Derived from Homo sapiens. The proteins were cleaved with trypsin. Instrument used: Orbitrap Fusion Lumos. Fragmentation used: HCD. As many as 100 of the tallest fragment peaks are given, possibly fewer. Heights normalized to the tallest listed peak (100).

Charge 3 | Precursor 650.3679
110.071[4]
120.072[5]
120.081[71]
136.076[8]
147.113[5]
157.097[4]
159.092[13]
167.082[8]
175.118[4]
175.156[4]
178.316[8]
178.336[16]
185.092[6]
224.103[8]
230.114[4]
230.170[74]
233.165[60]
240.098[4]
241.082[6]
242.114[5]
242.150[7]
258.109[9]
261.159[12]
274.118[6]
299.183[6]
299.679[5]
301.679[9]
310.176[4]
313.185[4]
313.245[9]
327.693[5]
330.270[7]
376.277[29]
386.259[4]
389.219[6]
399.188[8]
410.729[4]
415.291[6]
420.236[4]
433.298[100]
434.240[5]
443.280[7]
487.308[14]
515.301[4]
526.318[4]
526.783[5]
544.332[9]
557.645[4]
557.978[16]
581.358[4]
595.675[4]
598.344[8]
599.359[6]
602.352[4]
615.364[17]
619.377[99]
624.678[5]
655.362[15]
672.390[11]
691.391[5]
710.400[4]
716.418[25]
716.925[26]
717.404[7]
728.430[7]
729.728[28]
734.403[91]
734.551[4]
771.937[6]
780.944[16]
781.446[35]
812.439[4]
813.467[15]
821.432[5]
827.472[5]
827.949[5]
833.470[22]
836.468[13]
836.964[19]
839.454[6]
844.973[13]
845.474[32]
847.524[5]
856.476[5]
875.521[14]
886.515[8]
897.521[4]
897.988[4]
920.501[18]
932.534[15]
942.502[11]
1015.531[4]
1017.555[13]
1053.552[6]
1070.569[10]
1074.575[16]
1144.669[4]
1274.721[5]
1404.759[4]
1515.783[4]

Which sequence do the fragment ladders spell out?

The precursor at m/z 650.3679, charge 3+, has a neutral mass of 1948.082 Da.

Take water plus a proton (19.018) as the start and read the y series from the C-terminus:
y1 376.277: +357.259 = K(+229.16)
y2 433.298: +57.021 = G
y3 619.377: +186.079 = W
y4 734.403: +115.026 = D
y5 833.470: +99.067 = V
y6 920.501: +87.031 = S
y7 1017.555: +97.054 = P
y8 1074.575: +57.020 = G
Between the last y ion and the whole peptide (MH+): 874.51 = residues not identified by this step

The b series goes from the N-terminus, and its starting value is a proton (1.007):
b2 261.159: +260.152 = maybe F + L/I; order not shown
b3 389.219: +128.060 = Q
b5 875.521: +486.302 = maybe E + K(+229.16); order not shown
b6 932.534: +57.013 = G

Partial sequence: <gap 260.152>Q<gap 486.302>GPSVDWGK(+229.16).

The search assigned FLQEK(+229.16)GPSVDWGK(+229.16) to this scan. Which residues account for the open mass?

FL accounts for the 260.152 gap (calc. 260.152).
EK(+229.16) accounts for the 486.302 gap (calc. 486.300).
Whole peptide: calculated 1948.082 Da, measured 1948.082.

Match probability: 0.99
Fragment matches: 433.30 is y2, 619.38 is y3, 734.40 is y4, 230.17 is intact tag, 120.08 is Imm-F, 233.17 is a2, 376.28 is y1, 716.93 is y9 2+ isotope, 716.42 is y9 2+, 833.47 is y5, 836.96 is y11-NH3 2+ isotope, 920.50 is y6, 615.36 is internal QEK(+229.16), 780.94 is y10 2+, 1074.58 is y8, 932.53 is b6, 875.52 is b5, 487.31 is internal EK(+229.16), 1017.56 is y7, 159.09 is Imm-W, 836.47 is y11-NH3 2+, 844.97 is y11 2+, 261.16 is b2, 672.39 is internal QEK(+229.16)G, 258.11 is internal QE, 301.68 is y3-NH3 2+, 544.33 is internal EK(+229.16)G, 399.19 is internal PSVD, 224.10 is internal GPS-H2O, 167.08 is internal PS-H2O, 242.15 is internal LQ, 185.09 is internal PS, 389.22 is b3, 771.94 is y10-H2O 2+, 242.11 is internal GPS, 847.52 is a5, 526.32 is internal EK(+229.16)G-H2O, 240.10 is internal QE-H2O, 515.30 is b7 2+, 230.11 is internal QE-CO, 157.10 is internal PS-CO, 602.35 is y3-NH3